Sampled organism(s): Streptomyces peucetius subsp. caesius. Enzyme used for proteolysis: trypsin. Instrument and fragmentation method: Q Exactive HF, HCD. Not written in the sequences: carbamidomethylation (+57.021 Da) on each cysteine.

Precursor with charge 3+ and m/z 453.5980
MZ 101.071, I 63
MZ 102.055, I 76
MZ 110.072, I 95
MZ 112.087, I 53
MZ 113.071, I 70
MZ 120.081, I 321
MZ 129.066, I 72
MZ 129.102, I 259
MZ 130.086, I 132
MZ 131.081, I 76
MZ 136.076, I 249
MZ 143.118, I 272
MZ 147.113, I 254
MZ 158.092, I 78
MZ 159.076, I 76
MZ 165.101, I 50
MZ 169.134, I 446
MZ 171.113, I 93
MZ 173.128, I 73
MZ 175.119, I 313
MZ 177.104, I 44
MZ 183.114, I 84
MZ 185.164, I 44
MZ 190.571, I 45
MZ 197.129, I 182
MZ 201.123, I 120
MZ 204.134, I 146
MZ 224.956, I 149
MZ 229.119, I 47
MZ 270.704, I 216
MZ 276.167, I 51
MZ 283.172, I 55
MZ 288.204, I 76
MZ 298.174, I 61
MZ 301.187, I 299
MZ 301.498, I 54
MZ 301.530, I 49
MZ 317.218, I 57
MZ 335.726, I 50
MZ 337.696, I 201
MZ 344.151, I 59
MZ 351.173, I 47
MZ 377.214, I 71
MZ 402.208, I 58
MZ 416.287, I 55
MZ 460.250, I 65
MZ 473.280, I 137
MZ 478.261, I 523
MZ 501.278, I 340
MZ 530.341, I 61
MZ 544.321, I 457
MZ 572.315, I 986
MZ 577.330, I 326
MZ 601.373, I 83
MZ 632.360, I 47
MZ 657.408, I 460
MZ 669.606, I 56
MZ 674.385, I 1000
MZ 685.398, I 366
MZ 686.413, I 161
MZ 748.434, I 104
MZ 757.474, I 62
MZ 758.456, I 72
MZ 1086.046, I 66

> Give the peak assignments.
m/z 175.12: y1
m/z 276.17: y2
m/z 377.21: y3
m/z 478.26: y4
m/z 577.33: y5
m/z 674.39: y6
m/z 337.70: y6²⁺
m/z 402.21: b4
m/z 501.28: b5
m/z 572.32: b6
m/z 685.40: b7
m/z 158.09: y1-NH3
m/z 460.25: y4-H2O
m/z 473.28: a5
m/z 544.32: a6
m/z 657.41: a7
m/z 131.08: internal GT-CO
m/z 143.12: internal VA-CO
m/z 159.08: internal GT
m/z 169.13: internal PV-CO
m/z 171.11: internal VA
m/z 173.13: internal TV-CO
m/z 183.11: internal TV-H2O
m/z 197.13: internal PV
m/z 201.12: internal TV
m/z 298.17: internal PVT
m/z 112.09: R-NH3 immonium

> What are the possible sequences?
RSGTVALPVTTTR - 0.99

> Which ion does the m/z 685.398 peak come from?
The ion at m/z 685.398 is b7, corresponding to the first 7 residues (RSGTVAL), charge 1+.